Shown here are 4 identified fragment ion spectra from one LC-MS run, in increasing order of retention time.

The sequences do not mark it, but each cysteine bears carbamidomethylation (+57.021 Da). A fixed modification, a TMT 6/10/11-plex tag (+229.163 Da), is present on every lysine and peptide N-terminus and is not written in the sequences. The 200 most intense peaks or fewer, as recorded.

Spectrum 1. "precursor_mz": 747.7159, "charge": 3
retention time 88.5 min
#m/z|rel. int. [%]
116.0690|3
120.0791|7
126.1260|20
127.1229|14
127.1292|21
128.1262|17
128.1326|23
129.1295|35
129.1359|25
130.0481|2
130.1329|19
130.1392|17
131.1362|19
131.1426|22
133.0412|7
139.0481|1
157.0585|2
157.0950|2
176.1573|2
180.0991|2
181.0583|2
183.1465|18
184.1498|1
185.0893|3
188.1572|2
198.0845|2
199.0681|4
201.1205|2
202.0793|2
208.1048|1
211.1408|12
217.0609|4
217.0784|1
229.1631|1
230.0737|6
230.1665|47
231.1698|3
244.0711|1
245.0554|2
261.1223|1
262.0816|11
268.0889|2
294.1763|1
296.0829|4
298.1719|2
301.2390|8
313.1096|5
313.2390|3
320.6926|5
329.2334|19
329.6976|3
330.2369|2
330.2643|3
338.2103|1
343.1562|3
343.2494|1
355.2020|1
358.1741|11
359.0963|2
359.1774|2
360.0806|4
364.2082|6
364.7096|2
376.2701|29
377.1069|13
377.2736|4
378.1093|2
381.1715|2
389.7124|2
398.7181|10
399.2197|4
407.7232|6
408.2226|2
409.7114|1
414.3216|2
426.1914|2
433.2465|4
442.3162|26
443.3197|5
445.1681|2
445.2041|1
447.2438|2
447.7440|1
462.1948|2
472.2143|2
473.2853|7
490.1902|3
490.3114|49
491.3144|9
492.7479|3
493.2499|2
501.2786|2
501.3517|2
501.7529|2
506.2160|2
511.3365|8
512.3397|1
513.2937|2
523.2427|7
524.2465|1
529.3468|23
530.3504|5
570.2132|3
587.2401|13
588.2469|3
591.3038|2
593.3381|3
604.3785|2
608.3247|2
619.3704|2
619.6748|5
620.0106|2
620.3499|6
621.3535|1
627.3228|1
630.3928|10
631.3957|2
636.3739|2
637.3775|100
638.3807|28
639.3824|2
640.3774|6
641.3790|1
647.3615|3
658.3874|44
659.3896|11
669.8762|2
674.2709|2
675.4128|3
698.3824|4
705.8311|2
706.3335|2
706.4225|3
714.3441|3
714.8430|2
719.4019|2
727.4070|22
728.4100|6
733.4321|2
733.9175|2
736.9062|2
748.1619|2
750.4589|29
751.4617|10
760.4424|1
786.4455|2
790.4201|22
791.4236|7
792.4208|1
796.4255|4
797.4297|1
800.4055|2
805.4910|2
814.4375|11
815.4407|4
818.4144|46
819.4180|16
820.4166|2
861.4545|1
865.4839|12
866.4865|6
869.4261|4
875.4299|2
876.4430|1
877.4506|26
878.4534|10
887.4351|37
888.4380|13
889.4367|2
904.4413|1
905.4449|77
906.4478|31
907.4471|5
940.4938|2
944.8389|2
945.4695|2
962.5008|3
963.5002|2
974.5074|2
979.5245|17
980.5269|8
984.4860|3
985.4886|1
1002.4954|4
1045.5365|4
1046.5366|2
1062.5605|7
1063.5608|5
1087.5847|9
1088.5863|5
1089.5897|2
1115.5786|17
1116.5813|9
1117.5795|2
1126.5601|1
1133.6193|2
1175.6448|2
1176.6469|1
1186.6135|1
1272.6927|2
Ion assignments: y1 +K (376.2701); y2 +N (490.3114); y3 +F (637.3775); y4 +I (750.4589); y5 +D (865.4839); y5++ (433.2465); y6 +N (979.5245); y7 +M[+15.9949] (1126.5601); b1 +V (329.2334); b2 +L (442.3162); b3 +S (529.3468); b4 +E (658.3874); b5 +C (818.4144); b6 +S (905.4449); b7 +P (1002.4954); b8 +L (1115.5786); y2-NH3 (473.2853); y3-H2O (619.3704); y3-NH3 (620.3499); y4-NH3 (733.4321); y6-NH3 (962.5008); y7-CH4SO (1062.5605); y8-CH4SO (1175.6448); y9-CH4SO (1272.6927); b3-H2O (511.3365); b4-H2O (640.3774); b5-H2O (800.4055); b6-H2O (887.4351); b7-H2O (984.4860); a1 (301.2390); a2 (414.3216); a3 (501.3517); a4 (630.3928); a5 (790.4201); a6 (877.4506); a7 (974.5074); a8 (1087.5847); int(SP-CO) (157.0950); int(PL-CO) (183.1465); int(SP) (185.0893); int(SE-H2O) (199.0681); int(LS) (201.1205); int(ND-CO) (202.0793); int(PL) (211.1408); int(SE) (217.0784); int(ND) (230.0737); int(LM[+15.9949]) (261.1223); int(M[+15.9949]N) (262.0816); int(SPL) (298.1719); int(NDI) (343.1562); int(PLM[+15.9949]) (358.1741); int(SEC-H2O) (359.0963); int(SEC) (377.1069); int(SPLM[+15.9949]) (445.2041); int(PLM[+15.9949]N) (472.2143); int(LSEC) (490.1902); int(PLM[+15.9949]ND) (587.2401); imm. F (120.0791); imm. C(cam) (133.0412); intact tag (230.1665); tag reporter (126.1260); tag reporter (127.1229); tag reporter (127.1292); tag reporter (128.1262); tag reporter (128.1326); tag reporter (129.1295); tag reporter (129.1359); tag reporter (130.1329); tag reporter (130.1392); tag reporter (131.1362); tag reporter (131.1426); int(PL-CO) isotope (184.1498); intact tag isotope (231.1698); b1 isotope (330.2369); int(PLM[+15.9949]) isotope (359.1774); y1 isotope (377.2736); int(SEC) isotope (378.1093); b2 isotope (443.3197); y2 isotope (491.3144); b3-H2O isotope (512.3397); b3 isotope (530.3504); int(PLM[+15.9949]ND) isotope (588.2469); y3-NH3 isotope (621.3535); a4 isotope (631.3957); y3 isotope (638.3807); y3 2nd isotope (639.3824); b4-H2O isotope (641.3790); b4 isotope (659.3896); y4 isotope (751.4617); a5 isotope (791.4236); a5 2nd isotope (792.4208); b5 isotope (819.4180); b5 2nd isotope (820.4166); y5 isotope (866.4865); a6 isotope (878.4534); b6-H2O isotope (888.4380); b6-H2O 2nd isotope (889.4367); b6 isotope (906.4478); b6 2nd isotope (907.4471); y6-NH3 isotope (963.5002); y6 isotope (980.5269); b7-H2O isotope (985.4886); y7-CH4SO isotope (1063.5608); a8 isotope (1088.5863); a8 2nd isotope (1089.5897); b8 isotope (1116.5813); b8 2nd isotope (1117.5795); y8-CH4SO isotope (1176.6469)
Best match: VLSECSPLM[+15.9949]NDIFNK [high]
Probable co-eluting peptide: LYSLVNVDLRDNRIEQLDEVK (4+, m/z 748.16): b3 (593.3381); y3 (604.3785); b4 (706.4225); y4 (719.4019); b5 (805.4910); b8 (1133.6193)

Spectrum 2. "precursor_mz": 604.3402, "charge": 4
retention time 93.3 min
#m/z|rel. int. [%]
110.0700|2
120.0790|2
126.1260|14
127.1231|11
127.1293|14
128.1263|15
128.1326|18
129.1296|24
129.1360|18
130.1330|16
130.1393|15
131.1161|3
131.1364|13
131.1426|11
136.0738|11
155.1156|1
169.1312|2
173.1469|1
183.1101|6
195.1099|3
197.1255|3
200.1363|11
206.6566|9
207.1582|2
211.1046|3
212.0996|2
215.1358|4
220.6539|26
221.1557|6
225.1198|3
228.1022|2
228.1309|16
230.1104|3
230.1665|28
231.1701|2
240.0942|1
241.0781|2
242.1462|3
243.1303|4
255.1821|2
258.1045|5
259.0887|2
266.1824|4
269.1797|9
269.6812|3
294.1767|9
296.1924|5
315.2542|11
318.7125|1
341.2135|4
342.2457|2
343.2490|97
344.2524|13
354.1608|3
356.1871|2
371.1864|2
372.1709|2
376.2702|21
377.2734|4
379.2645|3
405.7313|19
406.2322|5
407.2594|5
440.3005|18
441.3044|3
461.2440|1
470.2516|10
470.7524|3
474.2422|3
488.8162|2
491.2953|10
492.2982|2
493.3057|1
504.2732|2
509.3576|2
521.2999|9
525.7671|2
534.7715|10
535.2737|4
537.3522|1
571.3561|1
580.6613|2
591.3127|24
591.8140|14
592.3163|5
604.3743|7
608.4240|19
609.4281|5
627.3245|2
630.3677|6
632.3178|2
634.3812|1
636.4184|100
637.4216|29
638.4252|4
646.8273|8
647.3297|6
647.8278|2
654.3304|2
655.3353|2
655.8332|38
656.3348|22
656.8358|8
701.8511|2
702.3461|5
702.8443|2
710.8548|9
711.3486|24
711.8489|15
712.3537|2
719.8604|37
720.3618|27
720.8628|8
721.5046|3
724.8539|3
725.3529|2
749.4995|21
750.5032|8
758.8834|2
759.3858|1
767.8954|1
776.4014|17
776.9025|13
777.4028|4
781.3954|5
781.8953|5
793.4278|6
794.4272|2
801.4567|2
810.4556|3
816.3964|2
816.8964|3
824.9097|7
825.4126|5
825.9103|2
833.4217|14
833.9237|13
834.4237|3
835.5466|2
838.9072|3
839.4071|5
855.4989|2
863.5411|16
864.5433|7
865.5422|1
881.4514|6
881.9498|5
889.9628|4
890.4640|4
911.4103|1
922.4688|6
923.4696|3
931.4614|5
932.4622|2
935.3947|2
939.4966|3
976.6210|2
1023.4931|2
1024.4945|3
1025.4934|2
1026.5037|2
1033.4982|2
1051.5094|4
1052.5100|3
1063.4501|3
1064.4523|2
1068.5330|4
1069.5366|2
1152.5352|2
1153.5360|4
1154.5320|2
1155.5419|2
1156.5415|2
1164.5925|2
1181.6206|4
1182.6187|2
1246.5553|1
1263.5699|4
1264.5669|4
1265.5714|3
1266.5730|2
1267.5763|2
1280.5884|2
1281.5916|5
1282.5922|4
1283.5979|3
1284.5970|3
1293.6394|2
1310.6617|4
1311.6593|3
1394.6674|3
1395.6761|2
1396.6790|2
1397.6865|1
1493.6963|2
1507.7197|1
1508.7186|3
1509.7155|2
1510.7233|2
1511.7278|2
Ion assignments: y1 +K (376.2702); y2 +D (491.2953); y4 +YR (810.4556); y4++ (405.7313); y5 +E (939.4966); y5++ (470.2516); y6 +E (1068.5330); y6++ (534.7715); y7 +L (1181.6206); y7++ (591.3127); y8 +E (1310.6617); y8++ (655.8332); y9++ +Q (719.8604); y10++ +L (776.4014); y11++ +N (833.4217); y12++ +L (889.9628); b1 +L (343.2490); b2 +P (440.3005); b3 +P (537.3522); b4 +V (636.4184); b5 +L (749.4995); b6 +N (863.5411); b7 +L (976.6210); y3-NH3 (630.3677); y4-NH3 (793.4278); y5-NH3 (922.4688); y5-H2O++ (461.2440); y6-NH3 (1051.5094); y6-H2O++ (525.7671); y7-NH3 (1164.5925); y8-NH3 (1293.6394); y8-H2O++ (646.8273); y9-H2O++ (710.8548); y9-NH3++ (711.3486); y10-NH3++ (767.8954); y11-NH3++ (824.9097); y12-NH3++ (881.4514); a1 (315.2542); a3 (509.3576); a4 (608.4240); a5 (721.5046); a6 (835.5466); int(PV-CO) (169.1312); int(PP) (195.1099); int(PV) (197.1255); int(LN-CO) (200.1363); int(EL-CO) (215.1358); int(EL-H2O) (225.1198); int(LN) (228.1309); int(QE-CO) (230.1104); int(QE-H2O) (240.0942); int(EE-H2O) (241.0781); int(LQ) (242.1462); int(EL) (243.1303); int(QE) (258.1045); int(EE) (259.0887); int(PPV) (294.1767); int(LNL) (341.2135); int(ELE-H2O) (354.1608); int(NLQ) (356.1871); int(LQE) (371.1864); int(ELE) (372.1709); int(PPVL) (407.2594); int(PPVLN) (521.2999); int(PPVLNL) (634.3812); imm. Y (136.0738); intact tag (230.1665); tag reporter (126.1260); tag reporter (127.1231); tag reporter (127.1293); tag reporter (128.1263); tag reporter (128.1326); tag reporter (129.1296); tag reporter (129.1360); tag reporter (130.1330); tag reporter (130.1393); tag reporter (131.1364); tag reporter (131.1426); intact tag isotope (231.1701); b1 isotope (344.2524); y1 isotope (377.2734); y4++ isotope (406.2322); b2 isotope (441.3044); y5++ isotope (470.7524); y2 isotope (492.2982); y6++ isotope (535.2737); y7++ isotope (591.8140); y7++ 2nd isotope (592.3163); a4 isotope (609.4281); b4 isotope (637.4216); b4 2nd isotope (638.4252); y8-H2O++ isotope (647.3297); y8-H2O++ 2nd isotope (647.8278); y8++ isotope (656.3348); y8++ 2nd isotope (656.8358); y9-NH3++ isotope (711.8489); y9-NH3++ 2nd isotope (712.3537); y9++ isotope (720.3618); y9++ 2nd isotope (720.8628); b5 isotope (750.5032); y10++ isotope (776.9025); y10++ 2nd isotope (777.4028); y4-NH3 isotope (794.4272); y11-NH3++ isotope (825.4126); y11-NH3++ 2nd isotope (825.9103); y11++ isotope (833.9237); y11++ 2nd isotope (834.4237); b6 isotope (864.5433); b6 2nd isotope (865.5422); y12-NH3++ isotope (881.9498); y12++ isotope (890.4640); y5-NH3 isotope (923.4696); y6-NH3 isotope (1052.5100); y6 isotope (1069.5366); y7 isotope (1182.6187); y8 isotope (1311.6593)
Best match: LPPVLNLQELEEYRDK [high]

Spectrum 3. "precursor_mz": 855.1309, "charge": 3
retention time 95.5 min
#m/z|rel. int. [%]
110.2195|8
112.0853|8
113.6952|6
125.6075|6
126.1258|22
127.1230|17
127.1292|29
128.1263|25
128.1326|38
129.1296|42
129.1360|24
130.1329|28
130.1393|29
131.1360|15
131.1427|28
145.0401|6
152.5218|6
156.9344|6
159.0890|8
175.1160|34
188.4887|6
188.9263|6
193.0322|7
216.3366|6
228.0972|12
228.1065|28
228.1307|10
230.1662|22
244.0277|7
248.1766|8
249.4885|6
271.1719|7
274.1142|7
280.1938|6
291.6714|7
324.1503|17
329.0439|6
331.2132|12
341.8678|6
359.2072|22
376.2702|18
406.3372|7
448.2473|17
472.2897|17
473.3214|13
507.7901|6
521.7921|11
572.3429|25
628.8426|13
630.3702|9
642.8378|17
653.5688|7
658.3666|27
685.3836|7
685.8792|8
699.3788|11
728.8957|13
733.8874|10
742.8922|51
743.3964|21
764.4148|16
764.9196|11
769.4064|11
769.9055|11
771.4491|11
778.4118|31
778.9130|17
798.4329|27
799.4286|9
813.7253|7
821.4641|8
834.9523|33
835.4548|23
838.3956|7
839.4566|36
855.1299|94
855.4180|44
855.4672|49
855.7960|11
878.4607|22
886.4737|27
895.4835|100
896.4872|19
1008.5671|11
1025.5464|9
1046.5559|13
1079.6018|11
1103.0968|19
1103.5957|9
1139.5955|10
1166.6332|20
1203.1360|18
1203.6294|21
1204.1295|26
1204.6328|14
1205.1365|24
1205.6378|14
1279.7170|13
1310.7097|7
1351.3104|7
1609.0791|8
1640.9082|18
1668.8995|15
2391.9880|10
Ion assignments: y1 +R (175.1160); y5 (572.3429); y7 +PE (798.4329); y8 +P (895.4835); y8++ (448.2473); y9 +L (1008.5671); y10 +A (1079.6018); y11 +S (1166.6332); y12 +L (1279.7170); y15++ +RNQ (839.4566); y18++ +WLD (1046.5559); y19++ +L (1103.0968); b1 +E (359.2072); b2 +L (472.2897); b3 +W (658.3666); b4 +L (771.4491); b5 +D (886.4737); b6++ +R (521.7921); b8++ +NQ (642.8378); b9++ +L (699.3788); b10++ +S (742.8922); b11++ +A (778.4118); b12 +L (1668.8995); b12++ (834.9523); y2-NH3 (271.1719); y8-NH3 (878.4607); b6-NH3 (1025.5464); b7-NH3 (1139.5955); b10-H2O++ (733.8874); b11-H2O++ (769.4064); a1 (331.2132); a3 (630.3702); a12 (1640.9082); parent+++ (855.1299); int(NL) (228.1307); int(PPE) (324.1503); imm. R-NH3 (112.0853); imm. W (159.0890); intact tag (230.1662); tag reporter (126.1258); tag reporter (127.1230); tag reporter (127.1292); tag reporter (128.1263); tag reporter (128.1326); tag reporter (129.1296); tag reporter (129.1360); tag reporter (130.1329); tag reporter (130.1393); tag reporter (131.1360); tag reporter (131.1427); b10++ isotope (743.3964); b11-H2O++ isotope (769.9055); b11++ isotope (778.9130); b12++ isotope (835.4548); parent+++ isotope (855.4672); parent+++ 2nd isotope (855.7960); y8 isotope (896.4872); y19++ isotope (1103.5957)
Best match: ELWLDRNQLSALPPELGNLR [high]

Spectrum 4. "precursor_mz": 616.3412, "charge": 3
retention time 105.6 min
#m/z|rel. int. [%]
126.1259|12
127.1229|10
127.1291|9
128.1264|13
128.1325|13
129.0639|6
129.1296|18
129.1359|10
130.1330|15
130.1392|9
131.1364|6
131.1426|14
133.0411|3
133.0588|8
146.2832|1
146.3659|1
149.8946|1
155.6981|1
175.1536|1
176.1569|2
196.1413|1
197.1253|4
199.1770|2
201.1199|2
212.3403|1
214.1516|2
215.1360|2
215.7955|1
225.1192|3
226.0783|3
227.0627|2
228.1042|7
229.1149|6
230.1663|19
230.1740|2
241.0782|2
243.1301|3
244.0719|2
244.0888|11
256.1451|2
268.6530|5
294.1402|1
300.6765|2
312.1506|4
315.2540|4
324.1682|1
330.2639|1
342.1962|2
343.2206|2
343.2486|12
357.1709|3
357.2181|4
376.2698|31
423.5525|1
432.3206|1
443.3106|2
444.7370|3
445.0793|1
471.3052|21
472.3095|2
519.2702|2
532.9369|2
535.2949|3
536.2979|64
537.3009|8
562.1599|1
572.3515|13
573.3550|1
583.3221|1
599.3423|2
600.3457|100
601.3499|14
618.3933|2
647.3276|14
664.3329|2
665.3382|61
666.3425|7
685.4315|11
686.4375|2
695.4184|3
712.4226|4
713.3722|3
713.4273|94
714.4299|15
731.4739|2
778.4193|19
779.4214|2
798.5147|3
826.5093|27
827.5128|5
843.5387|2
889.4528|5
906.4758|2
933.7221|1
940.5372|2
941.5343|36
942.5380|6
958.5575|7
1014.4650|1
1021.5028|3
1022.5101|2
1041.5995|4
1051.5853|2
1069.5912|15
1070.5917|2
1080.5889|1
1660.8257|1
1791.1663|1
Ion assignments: y1 +K (376.2698); y2 +C (536.2979); y2++ (268.6530); y3 +E (665.3382); y4 +L (778.4193); y5 +Q (906.4758); y6 +D (1021.5028); b1 +L (343.2486); b2 +Q (471.3052); b3 +E (600.3457); b4 +L (713.4273); b5 +I (826.5093); b6 +D (941.5343); b7 +Q (1069.5912); y2-NH3 (519.2702); y3-H2O (647.3276); y3-H2O++ (324.1682); y5-NH3 (889.4528); y5-H2O++ (444.7370); b3-NH3 (583.3221); b4-H2O (695.4184); b7-H2O (1051.5853); a1 (315.2540); a2 (443.3106); a3 (572.3515); a4 (685.4315); a5 (798.5147); a7 (1041.5995); int(ID-CO) (201.1199); int(EL-CO) (215.1360); int(EL-H2O) (225.1192); int(ID) (229.1149); int(EL) (243.1301); int(DQ) (244.0888); int(LID) (342.1962); int(IDQ) (357.1709); imm. C(cam) (133.0411); intact tag (230.1663); tag reporter (126.1259); tag reporter (127.1229); tag reporter (127.1291); tag reporter (128.1264); tag reporter (128.1325); tag reporter (129.1296); tag reporter (129.1359); tag reporter (130.1330); tag reporter (130.1392); tag reporter (131.1364); tag reporter (131.1426); b2 isotope (472.3095); y2 isotope (537.3009); a3 isotope (573.3550); b3 isotope (601.3499); y3 isotope (666.3425); a4 isotope (686.4375); b4 isotope (714.4299); y4 isotope (779.4214); b5 isotope (827.5128); b6 isotope (942.5380); y6 isotope (1022.5101); b7 isotope (1070.5917)
Best match: LQELIDQLECK [high]

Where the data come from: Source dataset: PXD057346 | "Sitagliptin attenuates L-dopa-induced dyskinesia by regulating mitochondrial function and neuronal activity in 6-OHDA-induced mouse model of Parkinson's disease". The sample material stems from Mus musculus. Conditions of this sample: run type: fraction series; material: striatum; mixed conditions: vehicle + L-dopa and sitagliptin + L-dopa; fraction: fraction 09. Protein digestion was performed with trypsin. MS instrument: Orbitrap Exploris 240 | fragmentation: HCD.